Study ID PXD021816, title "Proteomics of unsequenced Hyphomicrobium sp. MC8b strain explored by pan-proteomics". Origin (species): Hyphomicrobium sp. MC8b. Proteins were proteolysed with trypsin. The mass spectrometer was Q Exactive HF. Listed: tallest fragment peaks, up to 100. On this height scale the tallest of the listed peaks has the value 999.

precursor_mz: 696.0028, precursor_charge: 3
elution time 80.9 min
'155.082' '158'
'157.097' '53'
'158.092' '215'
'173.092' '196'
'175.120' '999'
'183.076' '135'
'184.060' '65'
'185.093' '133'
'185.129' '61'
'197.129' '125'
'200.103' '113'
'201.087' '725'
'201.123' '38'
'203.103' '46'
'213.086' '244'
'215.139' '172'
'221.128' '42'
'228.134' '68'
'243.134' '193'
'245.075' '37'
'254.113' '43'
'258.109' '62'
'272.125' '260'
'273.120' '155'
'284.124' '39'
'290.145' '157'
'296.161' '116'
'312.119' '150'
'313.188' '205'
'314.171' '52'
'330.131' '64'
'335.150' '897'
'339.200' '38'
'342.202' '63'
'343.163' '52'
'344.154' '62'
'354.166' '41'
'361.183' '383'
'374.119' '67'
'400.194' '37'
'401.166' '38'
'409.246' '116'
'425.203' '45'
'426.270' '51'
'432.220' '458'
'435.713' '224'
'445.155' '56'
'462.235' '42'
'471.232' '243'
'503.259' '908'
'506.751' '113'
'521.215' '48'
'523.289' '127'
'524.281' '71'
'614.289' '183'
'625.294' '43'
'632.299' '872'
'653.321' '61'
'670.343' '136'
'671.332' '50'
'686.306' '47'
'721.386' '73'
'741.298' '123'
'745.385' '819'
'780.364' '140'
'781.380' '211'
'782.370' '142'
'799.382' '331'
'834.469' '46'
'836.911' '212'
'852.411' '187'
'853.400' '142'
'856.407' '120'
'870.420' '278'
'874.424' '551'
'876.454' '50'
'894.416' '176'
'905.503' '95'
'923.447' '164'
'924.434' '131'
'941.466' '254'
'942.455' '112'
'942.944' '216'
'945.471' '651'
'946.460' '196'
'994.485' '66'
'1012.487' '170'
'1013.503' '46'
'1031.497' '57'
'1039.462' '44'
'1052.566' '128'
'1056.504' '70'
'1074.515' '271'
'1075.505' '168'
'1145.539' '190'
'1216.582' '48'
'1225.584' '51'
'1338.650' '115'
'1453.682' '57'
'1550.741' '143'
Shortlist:
1. QALLDEEAAAEAELEAAADR (confidence 99%)
PTMs: none
Chemical formula: C86H140N24O36
Cleavages seen: 17 of 19
Observed mass: 2084.987 Da
Order not shown by the fragments: Q1-A2, D5-E6
Labelled peaks: {"175.120": "y1", "503.259": "y5", "632.299": "y6", "745.385": "y7", "201.087": "int(EA)", "945.471": "y9", "874.424": "y8", "432.220": "y4", "361.183": "y3", "799.382": "b7", "870.420": "b8", "1074.515": "y10", "272.125": "int(EAA)", "941.466": "b9", "158.092": "y1-17", "781.380": "b7-18", "313.188": "b3", "173.092": "int(EA-28)", "243.134": "int(EL)", "1145.539": "y11", "852.411": "b8-18", "614.289": "y6-18", "215.139": "int(EL-28)", "1012.487": "b10", "923.447": "b9-18", "290.145": "y2", "273.120": "y2-17", "312.119": "int(EEA-18)", "853.400": "b8-17", "670.343": "b6", "183.076": "b2-17", "924.434": "b9-17", "523.289": "b5-18", "856.407": "y8-18", "296.161": "b3-17", "409.246": "b4-17", "200.103": "b2", "1056.504": "y10-18", "374.119": "int(DEE)", "994.485": "b10-18", "330.131": "int(EEA)", "342.202": "int(LLD)", "344.154": "y3-17", "258.109": "int(AAD)", "185.129": "int(AL)", "653.321": "b6-17", "445.155": "int(DEEA)", "343.163": "int(EAAA)", "314.171": "int(AEL)", "426.270": "b4", "1216.582": "y12", "254.113": "int(EAA-18)", "401.166": "int(EEAA)", "245.075": "int(DE)"}